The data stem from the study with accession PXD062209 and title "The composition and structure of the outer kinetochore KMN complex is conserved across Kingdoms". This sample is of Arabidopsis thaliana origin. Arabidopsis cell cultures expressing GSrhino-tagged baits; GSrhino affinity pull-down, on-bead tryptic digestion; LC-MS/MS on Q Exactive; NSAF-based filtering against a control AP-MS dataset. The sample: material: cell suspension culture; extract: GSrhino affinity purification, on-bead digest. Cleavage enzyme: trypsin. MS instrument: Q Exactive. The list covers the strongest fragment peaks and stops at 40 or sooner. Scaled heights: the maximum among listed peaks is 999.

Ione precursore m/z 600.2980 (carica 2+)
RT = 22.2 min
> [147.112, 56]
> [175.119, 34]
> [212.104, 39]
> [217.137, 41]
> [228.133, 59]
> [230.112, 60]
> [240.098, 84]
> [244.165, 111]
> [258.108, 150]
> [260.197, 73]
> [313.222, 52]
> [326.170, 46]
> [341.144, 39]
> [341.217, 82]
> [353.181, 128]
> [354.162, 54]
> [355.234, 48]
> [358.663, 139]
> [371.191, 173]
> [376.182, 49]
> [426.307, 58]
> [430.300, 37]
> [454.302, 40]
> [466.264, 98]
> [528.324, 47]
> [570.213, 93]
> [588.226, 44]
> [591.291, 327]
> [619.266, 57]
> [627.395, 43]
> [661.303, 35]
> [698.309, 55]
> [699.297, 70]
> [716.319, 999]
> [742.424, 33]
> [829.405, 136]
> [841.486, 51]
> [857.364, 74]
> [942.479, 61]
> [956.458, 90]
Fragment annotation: 716.319 [y7], 591.291 [prec-H2O 2+], 371.191 [b3], 258.108 [b2], 358.663 [y7 2+], 829.405 [y8], 353.181 [b3-H2O], 466.264 [b4-H2O], 570.213 [int. PGADND], 240.098 [b2-H2O], 699.297 [y7-NH3], 942.479 [y9], 230.112 [a2], 619.266 [y6], 147.112 [y1], 698.309 [y7-H2O], 354.162 [b3-NH3], 376.182 [y3], 341.144 [int. PGAD]
Assignment: QEIIPGADNDK (99%)
Modified residues: none; Molecular formula: C50H82N14O20; Calculated monoisotopic mass: 1198.5830 Da; Precursor mass error: -1.3 ppm; Matched intensity: 71%; Backbone bonds with an ion: 6 of 10; Neutral mass: 1198.581 Da